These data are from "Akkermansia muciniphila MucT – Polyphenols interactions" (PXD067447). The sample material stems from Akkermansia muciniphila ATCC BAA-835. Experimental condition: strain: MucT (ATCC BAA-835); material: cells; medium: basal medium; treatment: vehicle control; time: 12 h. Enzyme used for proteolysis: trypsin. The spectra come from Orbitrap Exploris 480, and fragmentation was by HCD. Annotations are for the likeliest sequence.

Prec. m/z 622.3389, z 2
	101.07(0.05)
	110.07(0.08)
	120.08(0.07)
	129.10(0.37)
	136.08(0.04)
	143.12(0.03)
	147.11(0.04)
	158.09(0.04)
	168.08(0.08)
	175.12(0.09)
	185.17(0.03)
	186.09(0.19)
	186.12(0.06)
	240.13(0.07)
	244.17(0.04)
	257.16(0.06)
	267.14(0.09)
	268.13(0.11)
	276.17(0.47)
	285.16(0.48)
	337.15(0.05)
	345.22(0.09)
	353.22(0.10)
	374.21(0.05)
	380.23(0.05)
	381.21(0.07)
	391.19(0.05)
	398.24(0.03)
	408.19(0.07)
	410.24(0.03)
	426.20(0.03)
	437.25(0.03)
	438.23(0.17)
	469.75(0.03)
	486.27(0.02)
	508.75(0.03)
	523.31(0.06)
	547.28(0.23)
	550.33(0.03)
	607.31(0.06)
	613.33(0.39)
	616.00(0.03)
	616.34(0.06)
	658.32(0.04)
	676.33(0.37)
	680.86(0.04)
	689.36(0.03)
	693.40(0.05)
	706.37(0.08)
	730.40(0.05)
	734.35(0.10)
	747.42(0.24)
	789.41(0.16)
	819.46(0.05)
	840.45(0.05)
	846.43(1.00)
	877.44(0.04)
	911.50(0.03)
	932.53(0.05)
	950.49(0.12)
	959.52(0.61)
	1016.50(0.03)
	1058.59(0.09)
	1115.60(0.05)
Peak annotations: y1 at 175.12, y2 at 276.17, y3 at 391.19, y5 at 547.28, y6 at 676.33, y7 at 789.41, y8 at 846.43, y9 at 959.52, y10 at 1058.59, y11 at 1115.60, b2 at 186.09, b3 at 285.16, b4 at 398.24, y6-H2O at 658.32, b2-H2O at 168.08, b3-H2O at 267.14, b3-NH3 at 268.13, b4-NH3 at 381.21, b5-H2O at 437.25, b5-NH3 at 438.23, b6-H2O at 550.33, b10-H2O at 950.49, a1 at 101.07, a2 at 158.09, a3 at 257.16, prec-H2O²⁺ at 613.33
Likeliest peptide: QGVIGIEGVDTR
P(correct): 99%
PTMs: none; Molecular formula: C52H90N16O19; Monoisotopic mass: 1242.6568 Da; Backbone bonds with an ion: 10 of 11; Protein: Carbamoyl phosphate synthase small chain (carA, B2URJ0); Location: 103-114; Organism: Akkermansia muciniphila; Observed mass: 1242.663 Da; Residues whose order the peaks leave open: G8-V9